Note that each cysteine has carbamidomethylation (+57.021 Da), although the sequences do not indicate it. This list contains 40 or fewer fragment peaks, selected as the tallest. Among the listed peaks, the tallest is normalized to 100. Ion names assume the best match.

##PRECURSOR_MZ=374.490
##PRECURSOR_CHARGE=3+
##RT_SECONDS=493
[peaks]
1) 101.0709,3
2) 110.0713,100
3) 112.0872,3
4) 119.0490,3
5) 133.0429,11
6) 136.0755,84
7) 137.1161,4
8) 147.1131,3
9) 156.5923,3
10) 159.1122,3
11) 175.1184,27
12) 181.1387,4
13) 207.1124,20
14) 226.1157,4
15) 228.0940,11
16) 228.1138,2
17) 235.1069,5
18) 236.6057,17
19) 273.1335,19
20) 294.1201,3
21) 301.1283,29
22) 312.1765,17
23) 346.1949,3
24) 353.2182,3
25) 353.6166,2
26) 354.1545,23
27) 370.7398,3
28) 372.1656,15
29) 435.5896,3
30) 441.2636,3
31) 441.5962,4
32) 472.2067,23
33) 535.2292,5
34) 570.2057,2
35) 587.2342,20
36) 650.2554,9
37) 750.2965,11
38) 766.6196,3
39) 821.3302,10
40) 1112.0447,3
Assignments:
- imm(H), 110.0713
- imm(R-NH3), 112.0872
- imm(C(cam)), 133.0429
- imm(Y), 136.0755
- y2++, 156.5923
- y1, 175.1184
- int(YA-CO), 207.1124
- y3-NH3++, 228.0940
- int(YA), 235.1069
- y3++, 236.6057
- a2, 273.1335
- y4++, 294.1201
- b2, 301.1283
- y2, 312.1765
- b3-H2O, 354.1545
- b3, 372.1656
- y3, 472.2067
- b4, 535.2292
- y4-NH3, 570.2057
- y4, 587.2342
- b5, 650.2554
- y5, 750.2965
- y6, 821.3302
Peptide call: HYAYDCHR (confident)
Chemical formula: C48H64N16O14S
Cleavages seen: 6 of 7
Observed mass: 1120.448 Da
Residues the ladder does not order: H1-Y2

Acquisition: Sampled organism(s): Homo sapiens. The sample: extract: whole proteome; method: triplex SILAC (light/medium/heavy), basic reversed-phase fractionation, Q Exactive; silac mix: light lenalidomide 1 uM, medium lenalidomide 10 uM, heavy DMSO; fraction: 10. Frag. method: HCD.